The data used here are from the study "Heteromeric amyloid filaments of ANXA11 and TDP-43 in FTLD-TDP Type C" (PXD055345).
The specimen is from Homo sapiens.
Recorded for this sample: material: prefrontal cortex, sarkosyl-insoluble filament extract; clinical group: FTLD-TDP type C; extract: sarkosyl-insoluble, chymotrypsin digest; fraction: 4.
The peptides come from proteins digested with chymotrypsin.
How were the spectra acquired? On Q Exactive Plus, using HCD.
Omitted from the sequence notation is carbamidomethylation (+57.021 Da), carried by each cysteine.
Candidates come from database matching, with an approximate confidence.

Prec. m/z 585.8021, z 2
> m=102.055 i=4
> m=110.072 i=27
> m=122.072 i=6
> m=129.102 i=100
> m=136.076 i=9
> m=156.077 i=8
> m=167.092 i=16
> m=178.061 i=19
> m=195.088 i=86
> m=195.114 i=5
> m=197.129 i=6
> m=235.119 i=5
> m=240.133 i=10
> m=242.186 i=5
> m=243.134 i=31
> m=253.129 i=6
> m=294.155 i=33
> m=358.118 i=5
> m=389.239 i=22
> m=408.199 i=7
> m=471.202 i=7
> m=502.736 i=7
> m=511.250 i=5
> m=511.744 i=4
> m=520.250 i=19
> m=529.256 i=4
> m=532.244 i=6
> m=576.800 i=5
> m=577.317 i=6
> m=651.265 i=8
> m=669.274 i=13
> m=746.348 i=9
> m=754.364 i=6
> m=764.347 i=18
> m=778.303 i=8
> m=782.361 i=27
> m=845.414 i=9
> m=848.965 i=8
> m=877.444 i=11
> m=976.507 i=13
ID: GHVNCTIKEL (firm, 99%)
Elemental formula: C49H83N15O16S
Matched intensity: 60%
Bonds covered: 6 of 9
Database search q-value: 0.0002
Protein: Reticulon-4 (RTN4, Q9NQC3)
Organism: Homo sapiens
Residues whose order the peaks leave open: G1-H2, C5-T6, K8-E9
Peak annotations: 102.06 imm. E; 110.07 imm. H; 167.09 a2; 195.09 b2; 242.19 internal IK; 243.13 y2-18; 294.16 b3; 389.24 y3; 408.20 b4; 511.25 b9-18^2; 511.74 b9-17^2; 520.25 b9^2; 576.80 precursor-18^2; 651.27 b6-18; 669.27 b6; 754.36 a7; 764.35 b7-18; 782.36 b7; 877.44 y7; 976.51 y8